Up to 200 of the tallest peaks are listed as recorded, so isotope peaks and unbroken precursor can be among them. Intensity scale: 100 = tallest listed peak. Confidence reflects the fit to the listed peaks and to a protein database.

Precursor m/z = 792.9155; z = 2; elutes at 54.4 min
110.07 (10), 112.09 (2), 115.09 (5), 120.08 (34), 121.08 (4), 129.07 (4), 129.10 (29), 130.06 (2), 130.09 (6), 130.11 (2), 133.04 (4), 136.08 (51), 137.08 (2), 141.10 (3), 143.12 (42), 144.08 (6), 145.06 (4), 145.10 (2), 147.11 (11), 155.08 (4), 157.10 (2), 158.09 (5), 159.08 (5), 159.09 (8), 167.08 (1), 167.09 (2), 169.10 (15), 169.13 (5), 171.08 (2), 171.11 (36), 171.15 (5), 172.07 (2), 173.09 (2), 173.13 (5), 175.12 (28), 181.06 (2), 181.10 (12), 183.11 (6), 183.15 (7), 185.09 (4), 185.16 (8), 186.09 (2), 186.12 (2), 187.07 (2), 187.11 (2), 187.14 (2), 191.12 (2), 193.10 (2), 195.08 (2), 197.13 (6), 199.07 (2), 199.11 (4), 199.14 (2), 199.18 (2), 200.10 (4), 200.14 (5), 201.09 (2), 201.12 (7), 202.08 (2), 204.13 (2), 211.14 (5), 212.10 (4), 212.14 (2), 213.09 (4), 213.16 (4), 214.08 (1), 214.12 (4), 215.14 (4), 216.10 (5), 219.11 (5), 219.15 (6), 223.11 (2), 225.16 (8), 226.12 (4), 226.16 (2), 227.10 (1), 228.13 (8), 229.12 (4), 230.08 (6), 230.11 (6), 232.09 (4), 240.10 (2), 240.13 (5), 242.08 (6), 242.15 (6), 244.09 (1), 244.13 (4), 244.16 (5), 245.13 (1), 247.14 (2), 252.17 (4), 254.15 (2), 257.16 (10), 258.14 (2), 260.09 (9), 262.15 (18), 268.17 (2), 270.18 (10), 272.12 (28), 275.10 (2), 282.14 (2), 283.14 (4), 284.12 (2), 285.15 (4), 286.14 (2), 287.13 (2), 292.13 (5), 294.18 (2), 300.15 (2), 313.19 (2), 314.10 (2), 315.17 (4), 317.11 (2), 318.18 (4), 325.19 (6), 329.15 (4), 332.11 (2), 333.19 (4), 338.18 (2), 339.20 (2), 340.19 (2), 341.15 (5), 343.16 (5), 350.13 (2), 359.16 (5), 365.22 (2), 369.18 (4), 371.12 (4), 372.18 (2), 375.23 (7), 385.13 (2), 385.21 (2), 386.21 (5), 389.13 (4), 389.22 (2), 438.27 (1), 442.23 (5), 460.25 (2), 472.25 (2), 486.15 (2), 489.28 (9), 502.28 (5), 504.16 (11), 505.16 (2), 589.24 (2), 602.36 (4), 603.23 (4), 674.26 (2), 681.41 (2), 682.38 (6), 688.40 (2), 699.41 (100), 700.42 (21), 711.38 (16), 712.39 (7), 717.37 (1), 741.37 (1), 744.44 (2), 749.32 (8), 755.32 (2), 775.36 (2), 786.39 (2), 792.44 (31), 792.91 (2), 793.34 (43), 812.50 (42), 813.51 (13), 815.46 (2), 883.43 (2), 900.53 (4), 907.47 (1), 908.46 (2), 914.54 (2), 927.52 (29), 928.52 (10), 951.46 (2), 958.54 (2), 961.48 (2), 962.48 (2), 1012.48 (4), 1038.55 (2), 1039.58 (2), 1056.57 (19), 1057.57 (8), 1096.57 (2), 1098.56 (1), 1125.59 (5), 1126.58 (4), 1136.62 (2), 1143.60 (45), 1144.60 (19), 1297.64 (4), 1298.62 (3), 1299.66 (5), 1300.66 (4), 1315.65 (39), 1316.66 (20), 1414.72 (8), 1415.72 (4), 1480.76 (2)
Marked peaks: y1 at 175.12, y2 at 262.15, y3 at 375.23, y4 at 489.28, y5 at 602.36, y6 at 699.41, y7 at 812.50, y8 at 927.52, y9 at 1056.57, y10 at 1143.60, y11 at 1315.65, y12 at 1414.72, b2 at 171.11, b3 at 270.18, b4 at 442.23, y1-17 at 158.09, y2-17 at 245.13, y4-17 at 472.25, y6-18 at 681.41, y6-17 at 682.38, y10-18 at 1125.59, y11-18 at 1297.64, b3-18 at 252.17, b7-18 at 755.32, a2 at 143.12, precursor^2 at 792.91, internal-IS-28 at 173.13, internal-IS-18 at 183.11, internal-LP-28 at 183.15, internal-IV-28 at 185.16, internal-LN-28 at 200.14, internal-IS at 201.12, internal-LP at 211.14, internal-IV at 213.16, internal-LN at 228.13, internal-DL at 229.12, internal-D(cam)S-28 at 232.09, internal-D(cam)S-18 at 242.08, internal-VD(cam)-28 at 244.13, internal-D(cam)S at 260.09, internal-VD(cam) at 272.12, internal-SED-18 at 314.10, internal-NIS at 315.17, internal-PLN at 325.19, internal-SED at 332.11, internal-VD(cam)S-18 at 341.15, internal-VD(cam)S at 359.16, internal-D(cam)SE-18 at 371.12, internal-IVD(cam) at 385.21, internal-D(cam)SE at 389.13, internal-LPLN at 438.27, internal-D(cam)SED at 504.16, imm R-17 at 112.09, internal-D(cam)SED 13C at 505.16, y6 13C at 700.42, y7 13C at 813.51, y8 13C at 928.52, y9 13C at 1057.57, y10-18 13C at 1126.58, y10 13C at 1144.60, y11 13C at 1316.66, y12 13C at 1415.72
Best match: GIVD(cam)SEDLPLNISR - 0.90
Modified residues: carbamidomethylation on D4
Share of listed intensity explained: 54%
Bonds covered: 12 of 13
Source protein: Histidine kinase/HSP90-like ATPase domain-containing protein (PHATRDRAFT_55230, B7GES3)
Position in protein: 365-378
Organism: Phaeodactylum tricornutum
Neutral mass: 1583.816 Da
Stretches of unproven order: G1-I2

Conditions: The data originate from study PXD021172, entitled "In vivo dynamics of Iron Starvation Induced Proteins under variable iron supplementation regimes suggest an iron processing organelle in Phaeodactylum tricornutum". Derived from Phaeodactylum tricornutum. Sample conditions: material: cells. Peptides were generated by digestion with trypsin. For these measurements the instrument was Q Exactive Plus.